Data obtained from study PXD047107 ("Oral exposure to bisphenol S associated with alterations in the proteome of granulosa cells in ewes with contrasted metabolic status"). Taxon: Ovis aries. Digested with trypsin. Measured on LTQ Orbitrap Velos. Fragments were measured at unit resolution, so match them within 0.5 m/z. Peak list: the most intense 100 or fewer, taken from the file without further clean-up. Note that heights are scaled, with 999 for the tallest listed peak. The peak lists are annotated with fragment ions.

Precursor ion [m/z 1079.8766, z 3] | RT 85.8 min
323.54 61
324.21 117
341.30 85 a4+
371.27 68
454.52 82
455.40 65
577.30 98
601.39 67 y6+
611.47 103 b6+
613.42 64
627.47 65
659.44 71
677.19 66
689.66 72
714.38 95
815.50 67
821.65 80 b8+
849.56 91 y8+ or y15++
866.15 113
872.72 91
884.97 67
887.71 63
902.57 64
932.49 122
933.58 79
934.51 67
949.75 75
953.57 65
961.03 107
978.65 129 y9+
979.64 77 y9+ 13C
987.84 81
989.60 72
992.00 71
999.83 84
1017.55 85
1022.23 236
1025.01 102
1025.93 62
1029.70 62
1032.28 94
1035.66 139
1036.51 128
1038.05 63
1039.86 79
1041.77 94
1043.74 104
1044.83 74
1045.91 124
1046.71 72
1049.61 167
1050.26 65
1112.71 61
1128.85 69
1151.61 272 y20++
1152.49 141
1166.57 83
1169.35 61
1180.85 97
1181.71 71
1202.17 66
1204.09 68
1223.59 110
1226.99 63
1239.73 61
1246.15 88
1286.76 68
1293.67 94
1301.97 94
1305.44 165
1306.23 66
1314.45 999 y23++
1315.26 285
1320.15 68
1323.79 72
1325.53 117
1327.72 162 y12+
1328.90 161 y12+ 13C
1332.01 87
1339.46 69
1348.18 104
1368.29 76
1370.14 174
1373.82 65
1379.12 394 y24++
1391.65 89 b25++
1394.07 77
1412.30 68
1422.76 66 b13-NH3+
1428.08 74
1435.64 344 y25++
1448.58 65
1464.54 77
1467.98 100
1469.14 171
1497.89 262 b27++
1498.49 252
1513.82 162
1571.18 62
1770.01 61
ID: VIGVLEPLDPENYTKLEFSDETFGSNVPK (99%)
Molecular formula: C147H225N33O49 | Matched intensity: 30% | Bonds covered: 10 of 28 | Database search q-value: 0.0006 | From protein: Elongation factor G, mitochondrial (GFM1, A0A6P7D7R1) | Species: Ovis aries | Observed mass: 3236.608 Da | Residues the ladder does not order: V1-V4, P7-L8, P10-E17, F18-D20, E21-F23, G24-S25, N26-V27, P28-K29